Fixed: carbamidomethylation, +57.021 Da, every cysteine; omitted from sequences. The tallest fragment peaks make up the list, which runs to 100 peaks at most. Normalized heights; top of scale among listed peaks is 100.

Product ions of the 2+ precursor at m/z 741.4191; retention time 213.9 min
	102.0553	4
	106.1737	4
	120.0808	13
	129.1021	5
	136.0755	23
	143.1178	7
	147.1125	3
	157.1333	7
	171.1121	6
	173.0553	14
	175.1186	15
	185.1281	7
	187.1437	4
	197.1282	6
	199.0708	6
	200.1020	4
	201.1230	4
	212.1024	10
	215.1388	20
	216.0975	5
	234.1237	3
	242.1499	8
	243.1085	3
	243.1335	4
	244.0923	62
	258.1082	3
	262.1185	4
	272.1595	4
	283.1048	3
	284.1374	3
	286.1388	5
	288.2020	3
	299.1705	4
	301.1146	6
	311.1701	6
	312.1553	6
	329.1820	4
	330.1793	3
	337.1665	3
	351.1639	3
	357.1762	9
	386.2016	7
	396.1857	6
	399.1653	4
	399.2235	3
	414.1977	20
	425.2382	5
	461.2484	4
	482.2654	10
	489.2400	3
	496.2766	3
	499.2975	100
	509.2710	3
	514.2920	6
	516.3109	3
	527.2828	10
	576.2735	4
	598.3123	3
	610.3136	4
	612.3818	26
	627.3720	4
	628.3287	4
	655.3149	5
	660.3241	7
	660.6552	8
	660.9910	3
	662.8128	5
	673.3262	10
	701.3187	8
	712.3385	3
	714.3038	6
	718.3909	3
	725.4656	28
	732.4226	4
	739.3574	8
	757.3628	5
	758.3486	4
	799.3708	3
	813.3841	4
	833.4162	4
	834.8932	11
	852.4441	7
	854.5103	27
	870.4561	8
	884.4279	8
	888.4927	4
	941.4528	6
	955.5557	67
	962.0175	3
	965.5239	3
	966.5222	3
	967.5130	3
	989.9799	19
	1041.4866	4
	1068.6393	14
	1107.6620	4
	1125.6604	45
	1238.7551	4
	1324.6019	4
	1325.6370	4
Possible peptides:
  DGALGLTELIPGGLR, probability 0.99
Formula: C65H112N18O21
Precursor mass error: -0.9 ppm
Cleavages seen: 11 of 14
Precursor neutral mass: 1480.824 Da
Explained peaks: 175.1186 (y1) | 288.2020 (y2) | 499.2975 (y5) | 612.3818 (y6) | 725.4656 (y7) | 854.5103 (y8) | 955.5557 (y9) | 1068.6393 (y10) | 1125.6604 (y11) | 1238.7551 (y12) | 173.0553 (b2) | 244.0923 (b3) | 357.1762 (b4) | 414.1977 (b5) | 527.2828 (b6) | 628.3287 (b7) | 870.4561 (b9) | 396.1857 (b5-H2O) | 509.2710 (b6-H2O) | 610.3136 (b7-H2O) | 739.3574 (b8-H2O) | 852.4441 (b9-H2O) | 965.5239 (b10-H2O) | 216.0975 (a3) | 329.1820 (a4) | 386.2016 (a5) | 143.1178 (internal LG-CO) | 157.1333 (internal AL-CO) | 171.1121 (internal LG) | 185.1281 (internal AL) | 187.1437 (internal LT-CO) | 197.1282 (internal LT-H2O) | 212.1024 (internal PGG) | 215.1388 (internal LT) | 242.1499 (internal GAL) | 243.1335 (internal EL) | 272.1595 (internal GLT) | 299.1705 (internal GALG) | 102.0553 (Imm-E) | 966.5222 (b10-H2O 13C)

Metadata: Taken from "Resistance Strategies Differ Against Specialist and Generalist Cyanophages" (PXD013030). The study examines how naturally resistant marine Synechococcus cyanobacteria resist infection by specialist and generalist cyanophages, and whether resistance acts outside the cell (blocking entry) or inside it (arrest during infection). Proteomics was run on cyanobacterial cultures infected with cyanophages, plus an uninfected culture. The sample: organism: Synechococcus; treatment: uninfected. The digestion used trypsin. Which instrument and fragmentation? Q Exactive and HCD.